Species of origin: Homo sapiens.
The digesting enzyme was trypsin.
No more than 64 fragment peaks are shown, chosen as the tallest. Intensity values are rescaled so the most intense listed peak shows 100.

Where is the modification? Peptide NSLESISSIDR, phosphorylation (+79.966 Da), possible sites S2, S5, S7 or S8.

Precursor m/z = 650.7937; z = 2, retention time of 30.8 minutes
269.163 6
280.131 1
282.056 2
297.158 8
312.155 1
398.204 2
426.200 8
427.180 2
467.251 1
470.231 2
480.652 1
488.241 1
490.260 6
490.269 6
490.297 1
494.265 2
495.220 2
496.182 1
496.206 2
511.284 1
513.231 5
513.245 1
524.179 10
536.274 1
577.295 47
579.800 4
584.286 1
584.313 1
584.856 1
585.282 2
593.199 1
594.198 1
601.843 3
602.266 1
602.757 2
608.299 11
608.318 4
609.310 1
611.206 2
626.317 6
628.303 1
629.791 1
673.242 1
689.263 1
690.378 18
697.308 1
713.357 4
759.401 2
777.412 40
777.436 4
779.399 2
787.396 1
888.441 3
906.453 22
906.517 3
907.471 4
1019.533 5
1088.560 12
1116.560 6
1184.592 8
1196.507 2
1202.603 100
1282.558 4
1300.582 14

S2 is the site: NS[Phospho]LESISSIDR. Putting the modification on S2 matches b4+ at 524.179, y7+ at 777.412 and y8+ at 906.453; putting it on S5 does not. The ion evidence from y5+ at 577.295, y7+ at 777.412 and y8+ at 906.453 matches a modified S2 and not a modification on S7. Evidence: y5+ at 577.295, y7+ at 777.412 and y8+ at 906.453. Fits S2. Does not fit S8.

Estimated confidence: confident
Matched peaks: b3-H3PO4+ = 297.16 | b4-H3PO4+ = 426.20 | y4+ = 490.26 | a4+ = 496.18 | b5-H3PO4+ = 513.23 | b4+ = 524.18 | y5+ = 577.30 | b5-H2O+ = 593.20 | b5+ = 611.21 | b6-H3PO4+ = 626.32 | y6+ = 690.38 | y7-H2O+ = 759.40 | y7+ = 777.41 | y8-H2O+ = 888.44 | y8+ = 906.45 | y9+ = 1019.53 | y10-H3PO4+ = 1088.56 | p+ = 1300.58